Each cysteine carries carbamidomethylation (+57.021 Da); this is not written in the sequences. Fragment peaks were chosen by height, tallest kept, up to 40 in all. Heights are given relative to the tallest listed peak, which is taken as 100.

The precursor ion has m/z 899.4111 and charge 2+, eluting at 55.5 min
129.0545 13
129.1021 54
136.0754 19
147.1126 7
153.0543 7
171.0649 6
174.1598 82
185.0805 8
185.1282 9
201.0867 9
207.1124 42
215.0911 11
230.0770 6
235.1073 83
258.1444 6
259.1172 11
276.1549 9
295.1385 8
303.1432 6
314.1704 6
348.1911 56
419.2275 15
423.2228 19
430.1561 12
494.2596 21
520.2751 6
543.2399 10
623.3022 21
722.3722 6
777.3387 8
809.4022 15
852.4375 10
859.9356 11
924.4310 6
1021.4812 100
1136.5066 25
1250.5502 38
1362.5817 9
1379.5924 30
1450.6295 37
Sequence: AYLAENDPDSVEAFEK
ID confidence: 99%
Elemental formula: C79H116N18O30
Intensity explained: 77%
Cleavages seen: 14 of 15
Protein match: Translationally-controlled tumor protein homolog (TMA19, Q5A860)
Observed mass: 1796.808 Da
Labelled peaks: 129.10 [y1-H2O], 136.08 [Y immonium], 147.11 [y1], 185.13 [internal-LA], 201.09 [internal-AE], 207.11 [a2], 230.08 [internal-ND], 235.11 [b2], 258.14 [y2-H2O], 276.15 [y2], 314.17 [internal-LAE], 348.19 [b3], 419.23 [b4], 423.22 [y3], 430.16 [internal-AEND], 494.26 [y4], 623.30 [y5], 722.37 [y6], 777.34 [b7], 809.40 [y7], 924.43 [y8], 1021.48 [y9], 1136.51 [y10], 1250.55 [y11], 1379.59 [y12], 1450.63 [y13]

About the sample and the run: Organism of origin: Candida albicans. The sample: strain: SC5314; material: biofilm-derived extracellular vesicles; medium: RPMI 1640 with HEPES; time: 48 h biofilm growth. For digestion, trypsin was used. Tandem mass spectra were obtained on Q Exactive HF.